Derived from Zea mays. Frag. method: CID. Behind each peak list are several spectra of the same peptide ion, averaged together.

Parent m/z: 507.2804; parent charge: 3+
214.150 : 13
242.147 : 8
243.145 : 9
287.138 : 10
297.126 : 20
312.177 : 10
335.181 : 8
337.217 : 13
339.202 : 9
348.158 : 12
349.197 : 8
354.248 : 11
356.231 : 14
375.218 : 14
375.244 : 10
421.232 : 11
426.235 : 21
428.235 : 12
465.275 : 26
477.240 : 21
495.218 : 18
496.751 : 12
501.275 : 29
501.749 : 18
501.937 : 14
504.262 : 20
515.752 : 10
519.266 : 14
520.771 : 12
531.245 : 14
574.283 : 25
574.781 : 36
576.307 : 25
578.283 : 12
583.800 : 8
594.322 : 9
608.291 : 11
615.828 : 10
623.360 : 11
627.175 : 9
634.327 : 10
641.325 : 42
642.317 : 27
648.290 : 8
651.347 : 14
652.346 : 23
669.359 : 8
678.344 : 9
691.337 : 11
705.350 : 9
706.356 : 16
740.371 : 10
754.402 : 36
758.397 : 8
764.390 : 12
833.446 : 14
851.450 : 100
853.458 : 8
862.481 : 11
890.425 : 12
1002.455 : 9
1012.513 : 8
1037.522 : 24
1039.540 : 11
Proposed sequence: QLLQWPIHEVEK (0.99)
PTMs: none
Molecular formula: C71H110N18O19
Calculated monoisotopic mass: 1518.8195 Da
Share of listed intensity explained: 59%
Organism: Zea mays
Labelled peaks: 375.218 [y3]; 504.262 [y4]; 641.325 [y5]; 754.402 [y6]; 851.450 [y7]; 426.235 [y7(2+)]; 1037.522 [y8]; 519.266 [y8(2+)]; 242.147 [b2]; 669.359 [b5]; 833.446 [y7-18]; 574.283 [y9-18(2+)]; 574.781 [y9-17(2+)]; 337.217 [b3-18]; 465.275 [b4-18]; 651.347 [b5-18]; 652.346 [b5-17]; 862.481 [b7-17]; 678.344 [b11-18(2+)]; 214.150 [a2]; 501.275 [p-18(3+)]; 477.240 [int. PIHE]; 495.218 [int. HEVE]; 576.307 [int. PIHEV]; 705.350 [int. PIHEVE]; 642.317 [y5 isotope]